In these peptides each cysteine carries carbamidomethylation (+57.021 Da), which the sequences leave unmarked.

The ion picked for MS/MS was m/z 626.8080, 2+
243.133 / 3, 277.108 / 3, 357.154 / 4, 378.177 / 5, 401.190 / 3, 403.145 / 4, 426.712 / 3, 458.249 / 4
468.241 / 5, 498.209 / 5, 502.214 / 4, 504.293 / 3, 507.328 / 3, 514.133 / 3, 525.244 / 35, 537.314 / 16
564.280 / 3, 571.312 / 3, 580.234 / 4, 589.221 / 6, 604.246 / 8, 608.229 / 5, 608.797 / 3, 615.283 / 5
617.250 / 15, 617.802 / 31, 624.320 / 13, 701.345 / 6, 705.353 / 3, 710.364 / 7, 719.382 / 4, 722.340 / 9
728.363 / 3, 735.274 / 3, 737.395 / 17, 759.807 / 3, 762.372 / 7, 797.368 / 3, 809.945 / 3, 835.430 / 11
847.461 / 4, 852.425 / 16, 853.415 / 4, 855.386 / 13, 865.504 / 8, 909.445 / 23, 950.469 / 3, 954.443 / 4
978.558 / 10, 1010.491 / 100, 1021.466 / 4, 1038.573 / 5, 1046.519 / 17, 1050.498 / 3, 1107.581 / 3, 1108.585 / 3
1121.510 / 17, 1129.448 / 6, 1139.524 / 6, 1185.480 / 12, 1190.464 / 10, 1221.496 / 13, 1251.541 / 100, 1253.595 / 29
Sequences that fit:
1. LETGDLVFACK (prob. 99%)
PTMs: only the fixed ones | Mass error: -12.3 ppm | Matched intensity: 42% | Bonds covered: 8 of 10 | Species: Periconia digitata | Observed mass: 1251.601 Da | Residues the ladder does not order: A9-K11
Annotation:
m/z 243.133: b_2
m/z 378.177: y_3
m/z 403.145: int ETGD
m/z 426.712: y_7^2
m/z 498.209: b_5-H2O
m/z 525.244: y_4
m/z 617.802: parent-H2O^2
m/z 624.320: y_5
m/z 710.364: b_7-H2O
m/z 728.363: b_7
m/z 737.395: y_6
m/z 852.425: y_7
m/z 909.445: y_8
m/z 1010.491: y_9
m/z 1121.510: y_10-H2O
m/z 1139.524: y_10

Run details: Sampled organism(s): Periconia digitata. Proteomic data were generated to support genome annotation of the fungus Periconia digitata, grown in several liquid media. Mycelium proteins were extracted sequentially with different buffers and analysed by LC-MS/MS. Recorded for this sample: strain: Y3 (CNCM I-4278); material: mycelium. Peptides were generated by digestion with trypsin. Analysis was carried out on timsTOF Pro.